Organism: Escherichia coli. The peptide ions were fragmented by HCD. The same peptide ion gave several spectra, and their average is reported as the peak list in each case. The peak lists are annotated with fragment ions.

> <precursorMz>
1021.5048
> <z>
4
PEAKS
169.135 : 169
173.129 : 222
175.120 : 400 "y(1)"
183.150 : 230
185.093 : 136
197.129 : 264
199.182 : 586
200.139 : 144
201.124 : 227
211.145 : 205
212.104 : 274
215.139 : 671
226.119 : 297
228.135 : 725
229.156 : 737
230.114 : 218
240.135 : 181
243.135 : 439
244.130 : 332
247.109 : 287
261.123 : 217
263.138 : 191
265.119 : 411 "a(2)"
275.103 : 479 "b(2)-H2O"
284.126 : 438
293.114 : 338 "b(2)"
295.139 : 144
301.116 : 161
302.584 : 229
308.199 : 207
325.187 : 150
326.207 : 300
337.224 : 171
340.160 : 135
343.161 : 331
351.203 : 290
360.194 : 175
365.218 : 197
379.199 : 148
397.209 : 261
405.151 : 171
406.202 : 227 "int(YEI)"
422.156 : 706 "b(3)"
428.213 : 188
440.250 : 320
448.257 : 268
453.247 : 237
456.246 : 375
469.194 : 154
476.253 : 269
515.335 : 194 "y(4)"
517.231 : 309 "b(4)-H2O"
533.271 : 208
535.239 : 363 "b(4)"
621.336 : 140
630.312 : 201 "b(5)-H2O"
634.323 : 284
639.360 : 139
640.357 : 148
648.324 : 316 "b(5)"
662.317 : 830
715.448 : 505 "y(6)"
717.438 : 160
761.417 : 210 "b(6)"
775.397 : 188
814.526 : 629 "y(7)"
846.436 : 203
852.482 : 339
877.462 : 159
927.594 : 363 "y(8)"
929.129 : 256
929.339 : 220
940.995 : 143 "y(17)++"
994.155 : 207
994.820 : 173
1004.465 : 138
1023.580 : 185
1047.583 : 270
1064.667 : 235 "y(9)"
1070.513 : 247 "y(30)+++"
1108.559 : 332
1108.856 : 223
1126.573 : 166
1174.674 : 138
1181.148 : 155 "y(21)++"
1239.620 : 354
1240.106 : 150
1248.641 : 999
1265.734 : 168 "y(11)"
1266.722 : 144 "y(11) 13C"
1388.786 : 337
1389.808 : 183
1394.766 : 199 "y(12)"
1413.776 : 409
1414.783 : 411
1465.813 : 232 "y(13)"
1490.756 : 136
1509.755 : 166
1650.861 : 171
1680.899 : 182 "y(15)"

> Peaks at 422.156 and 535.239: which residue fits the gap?
The spacing of 113.083 matches leucine or isoleucine (L/I), whose residue mass is 113.084.

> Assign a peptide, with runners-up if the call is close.
EYEILLIDDGSSDNSAHMLVEASQAENSHIVSILLNR (0.99)

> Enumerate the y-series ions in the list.
y1, y4, y6, y7, y8, y9, y11, y12, y13, y15, y17, y21 and y30.

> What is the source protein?
Undecaprenyl-phosphate 4-deoxy-4-formamido-L-arabinose transferase (arnC, P77757), residues 40 to 76.

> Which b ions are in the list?
b2, b3, b4, b5 and b6.